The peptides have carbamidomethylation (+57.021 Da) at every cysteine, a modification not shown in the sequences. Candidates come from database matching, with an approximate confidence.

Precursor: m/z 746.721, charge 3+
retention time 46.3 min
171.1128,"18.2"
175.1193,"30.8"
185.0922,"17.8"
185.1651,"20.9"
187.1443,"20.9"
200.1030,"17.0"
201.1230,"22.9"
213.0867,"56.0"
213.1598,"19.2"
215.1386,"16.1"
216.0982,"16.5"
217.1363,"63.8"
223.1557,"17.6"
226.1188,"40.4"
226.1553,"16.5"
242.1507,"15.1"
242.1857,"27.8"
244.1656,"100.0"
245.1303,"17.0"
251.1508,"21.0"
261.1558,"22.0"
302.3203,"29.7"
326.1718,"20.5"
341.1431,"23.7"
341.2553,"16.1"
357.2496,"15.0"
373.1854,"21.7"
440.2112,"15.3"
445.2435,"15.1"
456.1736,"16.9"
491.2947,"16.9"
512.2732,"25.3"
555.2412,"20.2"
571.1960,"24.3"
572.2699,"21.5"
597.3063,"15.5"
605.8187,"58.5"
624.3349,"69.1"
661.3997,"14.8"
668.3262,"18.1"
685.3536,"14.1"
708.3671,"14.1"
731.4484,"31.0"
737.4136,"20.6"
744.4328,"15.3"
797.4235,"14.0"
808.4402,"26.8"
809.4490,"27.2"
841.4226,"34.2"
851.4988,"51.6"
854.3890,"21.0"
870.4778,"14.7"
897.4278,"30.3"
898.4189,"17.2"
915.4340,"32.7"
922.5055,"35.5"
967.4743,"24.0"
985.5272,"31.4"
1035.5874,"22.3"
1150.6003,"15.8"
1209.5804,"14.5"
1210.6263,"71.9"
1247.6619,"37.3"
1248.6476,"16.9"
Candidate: IGATDNITEIPQDDDLVALPK (firm)
Modifications: none
Formula: C97H160N24O36
Monoisotopic mass: 2237.1427 Da
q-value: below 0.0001
Precursor neutral mass: 2237.141 Da
Order taken from the database: I1-G2, T4-N6, T8-E9, P11-Q12, D14-A18, P20-K21
Fragment assignments: 171.1128 b2, 226.1553 y2-H2O, 242.1507 b3, 244.1656 y2, 341.1431 int(PQD), 357.2496 y3, 440.2112 b5-H2O, 456.1736 int(PQDD), 555.2412 b6-NH3, 571.1960 int(PQDDD), 572.2699 b6, 597.3063 y11-NH3^2, 605.8187 y11^2, 668.3262 b7-NH3, 685.3536 b7, 870.4778 y8, 897.4278 b9-H2O, 898.4189 b9-NH3, 915.4340 b9, 985.5272 y9, 1210.6263 y11

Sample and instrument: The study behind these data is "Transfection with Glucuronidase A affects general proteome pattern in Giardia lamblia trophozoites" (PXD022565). The sample originates from Giardia duodenalis assemblage B. Experimental condition: strain: WBC6; material: trophozoites; genotype: wild type (untransfected); medium: modified TYI-S-33. The digesting enzyme was trypsin. Acquisition details: instrument Q Exactive HF, fragmentation HCD.